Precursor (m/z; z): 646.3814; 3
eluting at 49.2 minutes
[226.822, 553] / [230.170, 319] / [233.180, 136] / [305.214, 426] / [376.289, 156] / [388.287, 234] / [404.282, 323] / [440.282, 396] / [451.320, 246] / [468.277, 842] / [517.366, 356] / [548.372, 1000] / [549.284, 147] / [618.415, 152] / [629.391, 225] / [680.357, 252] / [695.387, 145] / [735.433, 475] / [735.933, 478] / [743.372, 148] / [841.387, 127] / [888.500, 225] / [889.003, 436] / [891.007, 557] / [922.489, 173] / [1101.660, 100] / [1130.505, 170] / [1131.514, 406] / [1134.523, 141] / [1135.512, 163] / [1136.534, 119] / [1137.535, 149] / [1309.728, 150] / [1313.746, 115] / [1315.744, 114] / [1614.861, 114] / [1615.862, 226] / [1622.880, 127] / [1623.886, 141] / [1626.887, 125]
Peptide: [TMTpro]-YPDYNK[TMTpro]PK[TMTpro], probability 99%
Precursor error: -0.8 ppm | Explained intensity: 43% | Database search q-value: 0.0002 | Protein match: Membrane protein insertase YidC (yidC, Q6MGL3) | Taxon: Bdellovibrio bacteriovorus | Measured neutral mass: 1936.122 Da
Peak assignments:
| m/z | ion |
|---|---|
| 451.32 | y1 |
| 548.37 | y2 |
| 629.39 | y5 2+ |
| 735.43 | y7 2+ |
| 468.28 | b1 |
| 680.36 | b3 |
| 695.39 | b6 2+ |
| 440.28 | a1 |
| 922.49 | int PDYNK[TMTpro] |
| 305.21 | intact tag |
| 735.93 | y7 2+ iso1 |

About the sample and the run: The sample analysed here came from Bdellovibrio bacteriovorus HD100. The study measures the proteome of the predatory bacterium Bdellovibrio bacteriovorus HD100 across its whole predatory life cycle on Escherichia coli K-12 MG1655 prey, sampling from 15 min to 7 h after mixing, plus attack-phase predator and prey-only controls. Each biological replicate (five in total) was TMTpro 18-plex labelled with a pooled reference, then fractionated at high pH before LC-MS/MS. Experimental condition: strain: HD100 and K-12 MG1655; material: cell pellet; genotype: wild type; medium: Ca/HEPES buffer. Proteins were digested with trypsin. Measurements were performed with Orbitrap Fusion Lumos as the instrument.